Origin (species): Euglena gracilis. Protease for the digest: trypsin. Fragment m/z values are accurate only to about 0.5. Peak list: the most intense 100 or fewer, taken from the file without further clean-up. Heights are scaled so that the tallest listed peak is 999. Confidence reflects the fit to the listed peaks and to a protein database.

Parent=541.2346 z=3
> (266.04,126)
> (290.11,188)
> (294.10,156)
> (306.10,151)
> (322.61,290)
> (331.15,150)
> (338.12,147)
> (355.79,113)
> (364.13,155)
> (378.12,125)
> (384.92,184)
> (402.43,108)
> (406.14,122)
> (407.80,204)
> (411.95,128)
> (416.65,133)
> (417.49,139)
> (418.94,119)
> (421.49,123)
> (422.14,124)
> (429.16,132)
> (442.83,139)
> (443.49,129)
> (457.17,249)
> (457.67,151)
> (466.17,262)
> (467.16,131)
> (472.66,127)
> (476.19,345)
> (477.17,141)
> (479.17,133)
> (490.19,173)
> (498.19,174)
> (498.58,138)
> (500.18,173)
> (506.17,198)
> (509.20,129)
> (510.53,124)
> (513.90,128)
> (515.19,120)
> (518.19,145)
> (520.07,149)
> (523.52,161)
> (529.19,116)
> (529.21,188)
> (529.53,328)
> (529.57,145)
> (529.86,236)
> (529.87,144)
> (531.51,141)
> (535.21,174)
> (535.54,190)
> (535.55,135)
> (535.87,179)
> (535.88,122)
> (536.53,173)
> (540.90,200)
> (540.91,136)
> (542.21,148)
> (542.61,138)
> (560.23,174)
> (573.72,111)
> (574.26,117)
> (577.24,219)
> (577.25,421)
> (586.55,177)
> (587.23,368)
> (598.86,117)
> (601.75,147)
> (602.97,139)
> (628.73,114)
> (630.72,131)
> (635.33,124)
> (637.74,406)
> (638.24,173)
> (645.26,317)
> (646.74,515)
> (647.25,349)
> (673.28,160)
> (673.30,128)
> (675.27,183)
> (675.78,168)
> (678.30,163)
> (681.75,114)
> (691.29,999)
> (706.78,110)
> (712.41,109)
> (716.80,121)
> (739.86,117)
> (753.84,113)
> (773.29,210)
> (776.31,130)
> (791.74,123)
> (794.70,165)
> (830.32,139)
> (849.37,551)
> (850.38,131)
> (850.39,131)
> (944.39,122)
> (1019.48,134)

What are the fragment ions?
y(2) +DR	290.11
y(3) +W	476.19
y(4) +T	577.25
y(5) +N	691.29
y(7) +GT	849.37
y(9)++ +GE	518.19
y(11)++ +PC[Carbamidomethyl]	646.74
b(4)	587.23
b(6) +GE	773.29
b(7) +G	830.32
b(8)++ +T	466.17
b(10)++ +NT	573.72
y(4)-NH3	560.23
y(5)-H2O	673.28
y(11)-H2O++	637.74
y(3) isotope	477.17
y(7) isotope	850.38

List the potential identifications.
K[GG]SPC[Carbamidomethyl]GEGTNTWDR
Match confidence: secure

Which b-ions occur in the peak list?
b4, b6, b7, b8 and b10.

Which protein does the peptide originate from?
40S small subunit ribosomal protein uS10 (A0A7L5NSX9), residues 69 to 81.

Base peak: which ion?
The peak at m/z 691.29 is the ion y(5), which here means the last 5 residues (NTWDR), charge 1+.

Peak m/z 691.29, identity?
The peak at m/z 691.29 belongs to y(5), i.e. the last 5 residues (NTWDR), charge 1+.